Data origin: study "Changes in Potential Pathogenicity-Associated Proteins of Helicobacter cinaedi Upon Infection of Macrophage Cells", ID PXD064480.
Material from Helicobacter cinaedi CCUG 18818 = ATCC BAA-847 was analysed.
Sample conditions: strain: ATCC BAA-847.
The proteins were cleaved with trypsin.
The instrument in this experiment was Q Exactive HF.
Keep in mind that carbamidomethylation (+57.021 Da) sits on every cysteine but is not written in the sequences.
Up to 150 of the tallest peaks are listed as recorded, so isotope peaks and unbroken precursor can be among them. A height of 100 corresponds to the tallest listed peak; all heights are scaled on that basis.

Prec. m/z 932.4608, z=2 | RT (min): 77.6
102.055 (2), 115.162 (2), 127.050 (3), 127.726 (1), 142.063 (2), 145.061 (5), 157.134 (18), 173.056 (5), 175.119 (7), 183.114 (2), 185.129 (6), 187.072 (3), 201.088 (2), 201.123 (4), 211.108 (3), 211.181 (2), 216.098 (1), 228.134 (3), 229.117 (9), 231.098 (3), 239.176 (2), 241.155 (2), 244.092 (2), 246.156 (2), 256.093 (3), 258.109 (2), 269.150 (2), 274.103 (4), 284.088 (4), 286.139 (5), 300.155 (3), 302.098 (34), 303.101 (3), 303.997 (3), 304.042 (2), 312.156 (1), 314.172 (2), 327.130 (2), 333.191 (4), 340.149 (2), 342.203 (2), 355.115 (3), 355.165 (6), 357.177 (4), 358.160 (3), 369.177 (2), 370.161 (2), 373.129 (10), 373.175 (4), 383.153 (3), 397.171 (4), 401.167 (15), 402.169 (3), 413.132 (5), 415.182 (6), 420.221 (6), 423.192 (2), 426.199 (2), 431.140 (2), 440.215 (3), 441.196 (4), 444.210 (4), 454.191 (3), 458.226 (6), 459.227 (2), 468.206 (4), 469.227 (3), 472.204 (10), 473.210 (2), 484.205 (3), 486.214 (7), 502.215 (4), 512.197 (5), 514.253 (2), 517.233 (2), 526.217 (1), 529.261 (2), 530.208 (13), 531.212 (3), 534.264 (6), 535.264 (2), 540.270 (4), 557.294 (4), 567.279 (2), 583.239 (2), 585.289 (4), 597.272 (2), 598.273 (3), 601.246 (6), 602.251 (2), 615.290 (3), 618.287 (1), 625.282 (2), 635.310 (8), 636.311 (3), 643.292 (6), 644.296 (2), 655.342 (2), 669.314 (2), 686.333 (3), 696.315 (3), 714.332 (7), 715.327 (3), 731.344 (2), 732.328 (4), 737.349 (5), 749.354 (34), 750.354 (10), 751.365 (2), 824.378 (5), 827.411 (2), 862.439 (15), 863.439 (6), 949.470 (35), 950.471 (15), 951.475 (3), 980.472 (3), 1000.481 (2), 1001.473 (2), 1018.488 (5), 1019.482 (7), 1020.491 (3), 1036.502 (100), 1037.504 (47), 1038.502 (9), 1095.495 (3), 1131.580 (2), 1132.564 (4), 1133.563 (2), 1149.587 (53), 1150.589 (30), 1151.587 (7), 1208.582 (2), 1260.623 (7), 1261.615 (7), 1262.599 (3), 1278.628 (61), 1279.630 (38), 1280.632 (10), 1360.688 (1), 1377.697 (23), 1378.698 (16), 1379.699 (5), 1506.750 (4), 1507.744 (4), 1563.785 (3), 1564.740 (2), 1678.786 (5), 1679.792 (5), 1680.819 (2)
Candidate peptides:
1. TEINAQLNGVSPYDQSK | good
Mods: none; Elemental formula: C79H126N22O30; Precursor error: +3.2 ppm; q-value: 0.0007; Protein: Enolase (eno, A0AAI8MKV9); Position in protein: 73-89
Peaks accounted for: 737.35 -> y_6, 824.38 -> y_7, 980.47 -> y_9, 231.10 -> b_2, 458.23 -> b_4, 529.26 -> b_5, 440.22 -> b_4-H2O, 441.20 -> b_4-NH3, 102.06 -> imm(E), 459.23 -> b_4 M+1